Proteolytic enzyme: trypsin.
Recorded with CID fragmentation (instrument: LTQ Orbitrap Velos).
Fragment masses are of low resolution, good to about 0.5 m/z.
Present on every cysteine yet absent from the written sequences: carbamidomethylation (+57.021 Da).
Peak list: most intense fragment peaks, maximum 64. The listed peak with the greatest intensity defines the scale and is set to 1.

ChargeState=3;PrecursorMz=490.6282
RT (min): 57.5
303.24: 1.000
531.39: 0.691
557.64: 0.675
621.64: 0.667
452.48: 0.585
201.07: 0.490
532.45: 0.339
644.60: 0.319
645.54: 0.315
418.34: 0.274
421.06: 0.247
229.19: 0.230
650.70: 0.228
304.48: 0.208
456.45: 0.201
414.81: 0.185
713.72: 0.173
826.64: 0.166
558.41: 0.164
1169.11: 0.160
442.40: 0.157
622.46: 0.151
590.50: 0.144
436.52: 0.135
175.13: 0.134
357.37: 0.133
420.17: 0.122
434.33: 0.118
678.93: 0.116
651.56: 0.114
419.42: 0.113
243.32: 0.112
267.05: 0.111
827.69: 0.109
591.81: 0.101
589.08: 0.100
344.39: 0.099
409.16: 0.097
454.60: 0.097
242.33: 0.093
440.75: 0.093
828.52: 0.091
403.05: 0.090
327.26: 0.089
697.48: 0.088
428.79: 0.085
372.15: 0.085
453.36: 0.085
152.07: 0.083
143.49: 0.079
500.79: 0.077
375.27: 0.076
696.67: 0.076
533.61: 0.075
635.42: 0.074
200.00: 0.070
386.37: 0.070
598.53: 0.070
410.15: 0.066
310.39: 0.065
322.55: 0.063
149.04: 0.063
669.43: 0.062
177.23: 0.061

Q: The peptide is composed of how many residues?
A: It has 12 residues.

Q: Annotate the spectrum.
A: y2 (303.24), y4 (531.39), y9++ (557.64), y10++ (621.64), y11+++ or b4-H2O (452.48), a2 (201.07), y5 (644.60), y3 (418.34), b2 (229.19), y10+++ (414.81), b7 (826.64), a4 (442.40), y7++ (436.52), y1 (175.13), b3 or b6++ (357.37), b7 isotope (827.69), y9+++ (372.15), y8++ (500.79)

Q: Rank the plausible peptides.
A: DLKLENLLLDKR, probability 0.99